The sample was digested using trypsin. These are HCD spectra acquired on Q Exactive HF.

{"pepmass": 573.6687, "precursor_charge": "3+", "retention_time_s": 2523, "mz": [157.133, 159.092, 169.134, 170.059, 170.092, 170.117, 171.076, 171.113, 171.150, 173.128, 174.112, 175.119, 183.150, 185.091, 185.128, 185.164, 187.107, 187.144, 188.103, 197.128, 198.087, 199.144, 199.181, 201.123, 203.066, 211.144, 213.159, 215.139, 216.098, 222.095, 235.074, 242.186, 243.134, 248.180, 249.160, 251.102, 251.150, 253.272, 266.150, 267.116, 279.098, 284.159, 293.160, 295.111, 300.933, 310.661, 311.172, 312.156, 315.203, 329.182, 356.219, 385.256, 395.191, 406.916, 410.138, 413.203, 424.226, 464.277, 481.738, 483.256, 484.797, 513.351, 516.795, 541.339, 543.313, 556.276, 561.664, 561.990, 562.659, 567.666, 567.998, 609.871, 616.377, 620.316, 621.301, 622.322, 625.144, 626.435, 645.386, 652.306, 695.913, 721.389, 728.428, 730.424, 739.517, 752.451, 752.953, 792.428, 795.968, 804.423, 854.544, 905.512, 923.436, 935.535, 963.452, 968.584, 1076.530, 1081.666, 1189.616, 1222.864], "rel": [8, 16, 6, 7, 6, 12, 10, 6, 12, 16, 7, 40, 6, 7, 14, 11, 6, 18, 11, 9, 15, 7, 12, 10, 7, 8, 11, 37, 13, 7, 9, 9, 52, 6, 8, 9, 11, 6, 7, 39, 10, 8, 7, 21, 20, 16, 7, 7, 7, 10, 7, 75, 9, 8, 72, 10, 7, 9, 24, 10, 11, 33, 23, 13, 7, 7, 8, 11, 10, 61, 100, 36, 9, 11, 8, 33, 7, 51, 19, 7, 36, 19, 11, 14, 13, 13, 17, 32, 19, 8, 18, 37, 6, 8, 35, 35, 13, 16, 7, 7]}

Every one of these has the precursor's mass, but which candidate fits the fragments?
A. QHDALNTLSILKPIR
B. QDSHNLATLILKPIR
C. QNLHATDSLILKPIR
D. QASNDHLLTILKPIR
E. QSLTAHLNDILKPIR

Option E.

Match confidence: secure
Annotated peaks: 175.119 [y1 +R], 385.256 [y3 +PI], 513.351 [y4 +K], 626.435 [y5 +L], 739.517 [y6 +I], 854.544 [y7 +D], 968.584 [y8 +N], 484.797 [y8++], 1081.666 [y9 +L], 541.339 [y9++], 609.871 [y10++ +H], 645.386 [y11++ +A], 695.913 [y12++ +T], 464.277 [y12+++], 752.451 [y13++ +L], 795.968 [y14++ +S], 216.098 [b2 +QS], 329.182 [b3 +L], 198.087 [b2-H2O], 311.172 [b3-H2O], 312.156 [b3-NH3], 413.203 [b4-NH3], 483.256 [b5-H2O], 620.316 [b6-H2O], 621.301 [b6-NH3], 310.661 [b6-H2O++], 424.226 [b8-H2O++], 963.452 [b9-NH3], 481.738 [b9-H2O++], 1076.530 [b10-NH3], 1189.616 [b11-NH3], 188.103 [a2], 567.666 [precursor-H2O+++], 567.998 [precursor-NH3+++], 173.128 [internal SL-CO], 183.150 [internal PI-CO], 187.144 [internal LT-CO], 197.128 [internal LT-H2O], 201.123 [internal SL], 211.144 [internal PI], 215.139 [internal LT], 242.186 [internal LK], 251.150 [internal HL], 752.953 [y13++ isotope]